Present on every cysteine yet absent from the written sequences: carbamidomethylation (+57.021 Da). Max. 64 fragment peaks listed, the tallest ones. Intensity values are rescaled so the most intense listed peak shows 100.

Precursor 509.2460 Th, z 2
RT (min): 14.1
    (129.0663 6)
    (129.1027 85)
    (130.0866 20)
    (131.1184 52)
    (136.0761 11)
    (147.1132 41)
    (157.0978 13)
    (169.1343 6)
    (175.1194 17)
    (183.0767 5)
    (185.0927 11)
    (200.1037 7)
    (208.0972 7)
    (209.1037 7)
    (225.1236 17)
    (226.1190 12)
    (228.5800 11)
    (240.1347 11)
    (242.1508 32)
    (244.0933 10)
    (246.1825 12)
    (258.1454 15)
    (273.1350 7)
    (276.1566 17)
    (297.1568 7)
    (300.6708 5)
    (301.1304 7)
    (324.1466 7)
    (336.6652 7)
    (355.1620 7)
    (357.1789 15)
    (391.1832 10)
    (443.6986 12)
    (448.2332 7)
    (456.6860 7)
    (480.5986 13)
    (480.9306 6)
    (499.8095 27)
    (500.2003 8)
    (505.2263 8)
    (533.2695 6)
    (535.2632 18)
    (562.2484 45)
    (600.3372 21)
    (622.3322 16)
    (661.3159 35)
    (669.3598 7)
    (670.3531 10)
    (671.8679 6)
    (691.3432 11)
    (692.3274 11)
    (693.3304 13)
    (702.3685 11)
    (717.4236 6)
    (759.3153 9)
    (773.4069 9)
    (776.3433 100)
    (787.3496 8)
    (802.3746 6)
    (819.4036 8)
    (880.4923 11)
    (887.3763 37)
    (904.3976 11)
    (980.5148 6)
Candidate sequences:
* LQDVGNDEK (0.99)
Monoisotopic mass: 1016.4775 Da | Intensity explained: 53% | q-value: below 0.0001 | Source protein: Centrosomal protein of 192 kDa (CEP192, Q8TEP8) | Residues: 888-896 | Organism: Homo sapiens | Order taken from the database: none
Peak assignments: y1-H2O at 129.1027, y1-NH3 at 130.0866, y1 at 147.1132, VG internal at 157.0978, b2-NH3 at 225.1236, b2 at 242.1508, QD internal at 244.0933, y2-H2O at 258.1454, y2 at 276.1566, b3 at 357.1789, y3 at 391.1832, y8-H2O++ at 443.6986, y4 at 505.2263, y5 at 562.2484, y6 at 661.3159, y7-NH3 at 759.3153, y7 at 776.3433, y8-NH3 at 887.3763, y8 at 904.3976

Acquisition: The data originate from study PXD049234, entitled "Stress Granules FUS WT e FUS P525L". Source species: Homo sapiens. Sample details: material: stress granule immunoprecipitate; genotype: FUS wild type; treatment: anti-GFP pull-down (GFP-G3BP1); stress: sodium arsenite 0.5 mM. The digest was prepared with trypsin. Measured on Orbitrap Exploris 480 (HCD).